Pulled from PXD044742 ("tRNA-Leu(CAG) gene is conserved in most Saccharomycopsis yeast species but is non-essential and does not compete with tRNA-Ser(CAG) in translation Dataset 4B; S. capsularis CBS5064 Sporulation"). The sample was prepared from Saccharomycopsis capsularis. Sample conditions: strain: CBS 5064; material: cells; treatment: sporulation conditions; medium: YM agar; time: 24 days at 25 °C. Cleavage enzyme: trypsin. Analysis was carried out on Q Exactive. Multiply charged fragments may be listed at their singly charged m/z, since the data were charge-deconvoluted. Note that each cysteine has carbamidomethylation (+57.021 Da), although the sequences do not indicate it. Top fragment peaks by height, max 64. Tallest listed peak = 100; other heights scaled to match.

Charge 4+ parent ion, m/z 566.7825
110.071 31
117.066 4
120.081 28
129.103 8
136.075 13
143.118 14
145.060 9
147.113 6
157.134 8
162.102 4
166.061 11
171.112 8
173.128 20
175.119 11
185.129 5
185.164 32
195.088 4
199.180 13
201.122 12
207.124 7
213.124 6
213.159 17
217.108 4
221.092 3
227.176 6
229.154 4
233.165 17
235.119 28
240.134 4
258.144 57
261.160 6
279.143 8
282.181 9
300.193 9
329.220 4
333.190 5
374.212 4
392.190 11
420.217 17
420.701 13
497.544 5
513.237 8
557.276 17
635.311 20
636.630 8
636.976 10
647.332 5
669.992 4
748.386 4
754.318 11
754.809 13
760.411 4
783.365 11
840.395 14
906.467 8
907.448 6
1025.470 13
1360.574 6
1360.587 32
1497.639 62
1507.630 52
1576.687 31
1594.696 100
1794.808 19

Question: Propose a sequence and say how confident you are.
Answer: SGLVLSLPHGYDGQGPEHSSAR - confident, 99%

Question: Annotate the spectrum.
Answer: {"imm(H)": 110.071, "a2": 117.066, "imm(Y)": 136.075, "int(GL-CO)": 143.118, "b2": 145.060, "int(GL)": 171.112, "int(LS-CO)": 173.128, "y1": 175.119, "int(LV-CO)": 185.164, "int(HG)": 195.088, "int(LS)": 201.122, "int(PH-CO)": 207.124, "int(LV)": 213.159, "int(GY)": 221.092, "int(PH)": 235.119, "b3-H2O": 240.134, "b3": 258.144, "y5^2+": 279.143, "int(VLS-H2O)": 282.181, "int(VLS)": 300.193, "y3": 333.190, "y7^2+": 392.190, "y4": 420.217, "y8^2+": 420.701, "y10^2+": 513.237, "y5": 557.276, "y18^3+": 636.630, "y7": 783.365, "y8": 840.395, "y10": 1025.470, "y13": 1360.587, "y14": 1497.639, "y15-H2O": 1576.687, "y15": 1594.696, "y17": 1794.808}

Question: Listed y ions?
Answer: y1, y3, y4, y5, y7, y8, y10, y13, y14, y15, y17 and y18.

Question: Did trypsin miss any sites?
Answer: None present.

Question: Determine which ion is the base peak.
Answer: Peak at m/z 1594.696, assigned y15: the last 15 residues (PHGYDGQGPEHSSAR), charge 1+.

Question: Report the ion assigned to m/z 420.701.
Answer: That peak, m/z 420.701, is y8^2+: the last 8 residues (GPEHSSAR), charge 2+.